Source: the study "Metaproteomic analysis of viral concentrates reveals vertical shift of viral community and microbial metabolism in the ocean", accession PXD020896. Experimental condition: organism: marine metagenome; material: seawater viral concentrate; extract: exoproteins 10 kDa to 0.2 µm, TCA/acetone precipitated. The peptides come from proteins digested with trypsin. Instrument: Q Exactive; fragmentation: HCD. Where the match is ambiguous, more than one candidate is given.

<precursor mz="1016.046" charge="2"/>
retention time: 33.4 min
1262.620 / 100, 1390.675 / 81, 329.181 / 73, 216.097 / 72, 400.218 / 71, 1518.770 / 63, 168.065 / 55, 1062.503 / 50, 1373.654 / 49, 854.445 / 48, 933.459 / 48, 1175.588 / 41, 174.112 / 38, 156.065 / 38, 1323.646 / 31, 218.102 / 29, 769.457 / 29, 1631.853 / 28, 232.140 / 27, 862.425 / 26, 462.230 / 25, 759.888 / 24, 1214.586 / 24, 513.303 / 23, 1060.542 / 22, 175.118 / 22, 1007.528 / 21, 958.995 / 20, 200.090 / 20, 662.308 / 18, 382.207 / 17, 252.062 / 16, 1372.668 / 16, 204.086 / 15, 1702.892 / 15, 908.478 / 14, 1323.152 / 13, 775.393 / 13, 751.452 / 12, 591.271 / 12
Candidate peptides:
1) SQLALKQSLEASLAETEGR, probability 0.90
PTMs: none
Calculated mass: 2030.0644 Da
Matched intensity: 71%
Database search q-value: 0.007
Precursor neutral mass: 2030.077 Da
Peptide ends: one end was not made by the enzyme
Order taken from the database: S1-Q2, T16-E17
What each peak is: 175.118 [y1]; 216.097 [b2]; 232.140 [y2]; 329.181 [b3]; 382.207 [b4-H2O]; 400.218 [b4]; 462.230 [y4]; 513.303 [b5]; 591.271 [y5]; 662.308 [y6]; 759.888 [y14++]; 769.457 [b7]; 775.393 [y7]; 862.425 [y8]; 933.459 [y9]; 1007.528 [prec-NH3++]; 1062.503 [y10]; 1175.588 [y11]; 1262.620 [y12]; 1372.668 [y13-H2O]; 1373.654 [y13-NH3]; 1390.675 [y13]; 1518.770 [y14]; 1631.853 [y15]; 1702.892 [y16]